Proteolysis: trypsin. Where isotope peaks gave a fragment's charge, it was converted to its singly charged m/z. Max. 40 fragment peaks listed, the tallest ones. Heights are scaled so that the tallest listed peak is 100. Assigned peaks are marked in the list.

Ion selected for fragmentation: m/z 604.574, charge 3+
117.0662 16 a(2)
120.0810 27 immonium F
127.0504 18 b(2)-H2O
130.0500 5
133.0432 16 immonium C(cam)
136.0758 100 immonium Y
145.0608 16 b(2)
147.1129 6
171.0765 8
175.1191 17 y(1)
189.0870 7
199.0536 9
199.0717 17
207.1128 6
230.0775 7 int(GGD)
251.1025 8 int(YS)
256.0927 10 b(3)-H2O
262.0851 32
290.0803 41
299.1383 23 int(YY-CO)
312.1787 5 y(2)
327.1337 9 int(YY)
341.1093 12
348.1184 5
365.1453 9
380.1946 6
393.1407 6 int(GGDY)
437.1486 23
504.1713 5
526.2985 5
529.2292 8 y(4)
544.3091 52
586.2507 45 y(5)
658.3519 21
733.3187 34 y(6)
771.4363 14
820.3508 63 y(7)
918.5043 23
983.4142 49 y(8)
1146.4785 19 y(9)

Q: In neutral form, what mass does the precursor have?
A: From (m/z − 1.00728) × 3 we get 1810.700 Da.

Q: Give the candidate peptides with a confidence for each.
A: GSEGGDYYYSFGGC[+57.0215]HR
Posterior probability: 0.99
Other candidates: n/a

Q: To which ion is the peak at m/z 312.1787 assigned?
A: m/z 312.1787 is identified as y(2), representing the last 2 residues (HR), charge 1+.

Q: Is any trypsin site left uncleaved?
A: No, none.

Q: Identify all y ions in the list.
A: y1, y2, y4, y5, y6, y7, y8 and y9.

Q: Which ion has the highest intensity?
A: m/z 136.0758 is assigned as immonium Y, that is, the immonium ion of tyrosine.